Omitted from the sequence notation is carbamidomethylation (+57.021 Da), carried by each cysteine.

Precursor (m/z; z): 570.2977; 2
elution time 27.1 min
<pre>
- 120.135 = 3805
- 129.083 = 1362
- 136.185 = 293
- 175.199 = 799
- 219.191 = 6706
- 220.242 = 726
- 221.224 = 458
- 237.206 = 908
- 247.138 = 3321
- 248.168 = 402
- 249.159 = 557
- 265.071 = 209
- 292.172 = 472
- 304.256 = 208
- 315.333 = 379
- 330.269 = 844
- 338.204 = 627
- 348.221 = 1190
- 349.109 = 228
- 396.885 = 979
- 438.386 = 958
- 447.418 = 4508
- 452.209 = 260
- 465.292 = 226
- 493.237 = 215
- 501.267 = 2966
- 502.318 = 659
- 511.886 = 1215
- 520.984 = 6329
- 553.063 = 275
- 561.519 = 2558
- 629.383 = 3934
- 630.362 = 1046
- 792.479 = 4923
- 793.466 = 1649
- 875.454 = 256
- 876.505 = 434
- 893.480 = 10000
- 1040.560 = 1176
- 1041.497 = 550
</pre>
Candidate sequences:
1. VFTYKYYR 60%
2. other 40%
Measured neutral mass: 1138.581 Da
Fragment matches:
- 875.454: y6-H2O
- 493.237: b4-H2O

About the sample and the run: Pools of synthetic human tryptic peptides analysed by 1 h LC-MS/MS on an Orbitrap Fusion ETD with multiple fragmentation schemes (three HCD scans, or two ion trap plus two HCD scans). The sample: run type: standard. Peptide fragmentation: HCD. No biological sample was used; the peptides were synthesised.